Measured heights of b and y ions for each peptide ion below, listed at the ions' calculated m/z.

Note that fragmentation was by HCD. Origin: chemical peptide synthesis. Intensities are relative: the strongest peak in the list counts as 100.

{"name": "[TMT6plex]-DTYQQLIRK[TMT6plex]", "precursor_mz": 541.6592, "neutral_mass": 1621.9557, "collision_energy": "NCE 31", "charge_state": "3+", "msms": {"266.692": [4, "y2^2"],"323.234": [6, "y3^2"],"345.197": [36, "b1"],"376.276": [51, "y1"],"379.776": [6, "y4^2"],"443.805": [7, "y5^2"],"446.245": [20, "b2"],"507.835": [9, "y6^2"],"589.366": [17, "y7^2"],"609.308": [49, "b3"],"624.351": [24, "b8^2"],"639.890": [100, "y8^2"],"737.367": [37, "b4"],"865.425": [52, "b5"],"978.509": [25, "b6"]}}

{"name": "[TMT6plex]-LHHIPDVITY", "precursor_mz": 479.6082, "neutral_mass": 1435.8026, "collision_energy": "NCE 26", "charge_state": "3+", "msms": {"182.081": [51, "y1"],"283.129": [42, "y2"],"309.190": [17, "b3^2"],"343.254": [2, "b1"],"365.732": [30, "b4^2"],"414.258": [2, "b5^2"],"471.772": [40, "b6^2"],"480.313": [19, "b2"],"521.306": [89, "b7^2"],"577.848": [37, "b8^2"],"617.372": [27, "b3"],"628.372": [5, "b9^2"],"730.456": [100, "b4"],"942.536": [1, "b6"],"1041.604": [3, "b7"]}}

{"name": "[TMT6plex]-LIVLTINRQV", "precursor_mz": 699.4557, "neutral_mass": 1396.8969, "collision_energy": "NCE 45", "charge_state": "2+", "msms": {"118.086": [2, "y1"],"246.145": [5, "y2"],"343.254": [100, "b1"],"402.246": [8, "y3"],"456.338": [74, "b2"],"516.289": [7, "y4"],"555.407": [70, "b3"],"576.887": [4, "b8^2"],"629.373": [5, "y5"],"668.491": [41, "b4"],"730.421": [7, "y6"],"769.539": [24, "b5"],"843.505": [16, "y7"],"882.623": [1, "b6"],"942.573": [12, "y8"],"996.665": [3, "b7"],"1055.657": [11, "y9"]}}

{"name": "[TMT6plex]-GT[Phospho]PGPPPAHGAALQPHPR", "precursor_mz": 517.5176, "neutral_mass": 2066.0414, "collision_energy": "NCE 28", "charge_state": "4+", "msms": {"175.119": [5, "y1"],"253.645": [20, "y4^2"],"272.172": [17, "y2"],"361.865": [10, "y10^3"],"374.217": [2, "y6^2"],"409.231": [6, "y3"],"409.735": [2, "y7^2"],"417.895": [3, "y12^3"],"450.246": [14, "y13^3"],"468.206": [51, "b2"],"473.764": [5, "y9^2"],"482.597": [42, "y14^3"],"506.283": [92, "y4"],"533.955": [25, "y16^3"],"542.294": [16, "y10^2"],"561.271": [3, "b9^2"],"577.812": [4, "y11^2"],"594.293": [2, "y17^3"],"599.300": [3, "b16^3"],"622.280": [81, "b4"],"625.300": [8, "b11^2"],"626.339": [30, "y12^2"],"634.342": [8, "y5"],"660.819": [34, "b12^2"],"674.865": [100, "y13^2"],"717.361": [18, "b13^2"],"719.333": [4, "b5"],"723.392": [38, "y14^2"],"747.426": [4, "y6"],"751.902": [6, "y15^2"],"781.390": [9, "b14^2"],"946.522": [5, "y9"],"1251.671": [2, "y12"]}}

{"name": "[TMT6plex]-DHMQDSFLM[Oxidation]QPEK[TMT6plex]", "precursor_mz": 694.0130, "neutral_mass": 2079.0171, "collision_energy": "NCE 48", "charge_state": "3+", "msms": {"241.632": [13, "b2^2"],"301.689": [2, "y3^2"],"307.152": [7, "b3^2"],"345.197": [61, "b1"],"371.181": [24, "b4^2"],"376.276": [48, "y1"],"428.695": [40, "b5^2"],"472.211": [10, "b6^2"],"482.256": [100, "b2"],"505.318": [20, "y2"],"569.312": [1, "y7^2"],"602.371": [36, "y3"],"613.297": [30, "b3"],"730.430": [1, "y4"],"741.355": [5, "b4"],"856.382": [13, "b5"],"943.414": [4, "b6"],"1090.483": [1, "b7"]}}

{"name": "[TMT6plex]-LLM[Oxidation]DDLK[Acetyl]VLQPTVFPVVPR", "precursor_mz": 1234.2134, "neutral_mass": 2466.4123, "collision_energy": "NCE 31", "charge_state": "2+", "msms": {"175.119": [12, "y1"],"272.172": [56, "y2"],"343.254": [86, "b1"],"371.240": [12, "y3"],"456.338": [53, "b2"],"567.361": [60, "y5"],"603.374": [14, "b3"],"714.430": [39, "y6"],"718.401": [18, "b4"],"833.428": [29, "b5"],"946.512": [16, "b6"],"1011.599": [100, "y9"],"1116.617": [23, "b7"],"1139.657": [37, "y10"],"1215.686": [20, "b8"],"1252.741": [32, "y11"],"1328.770": [15, "b9"],"1351.810": [24, "y12"],"1456.828": [11, "b10"],"1634.999": [16, "y14"]}}

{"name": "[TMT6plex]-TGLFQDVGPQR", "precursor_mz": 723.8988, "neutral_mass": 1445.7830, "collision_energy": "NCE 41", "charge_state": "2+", "msms": {"175.119": [36, "y1"],"303.178": [2, "y2"],"331.218": [17, "b1"],"388.239": [28, "b2"],"400.230": [9, "y3"],"457.252": [17, "y4"],"501.323": [40, "b3"],"556.320": [100, "y5"],"648.392": [21, "b4"],"671.347": [6, "y6"],"776.450": [10, "b5"],"799.406": [4, "y7"],"891.477": [56, "b6"],"946.474": [7, "y8"],"990.546": [5, "b7"],"1047.567": [7, "b8"],"1059.558": [2, "y9"],"1116.580": [7, "y10"]}}

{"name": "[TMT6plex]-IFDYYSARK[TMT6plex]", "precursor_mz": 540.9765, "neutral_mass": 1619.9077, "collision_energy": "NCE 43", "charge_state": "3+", "msms": {"266.692": [2, "y2^2"],"302.211": [8, "y3^2"],"343.254": [43, "b1"],"345.727": [5, "y4^2"],"376.276": [49, "y1"],"427.258": [4, "y5^2"],"490.323": [14, "b2"],"508.790": [52, "y6^2"],"566.303": [3, "y7^2"],"603.414": [1, "y3"],"605.350": [100, "b3"],"623.327": [2, "b8^2"],"639.838": [12, "y8^2"],"690.446": [3, "y4"],"768.413": [20, "b4"],"853.509": [3, "y5"],"931.476": [5, "b5"],"1016.573": [4, "y6"],"1018.508": [2, "b6"],"1089.545": [2, "b7"],"1131.600": [2, "y7"],"1278.668": [3, "y8"]}}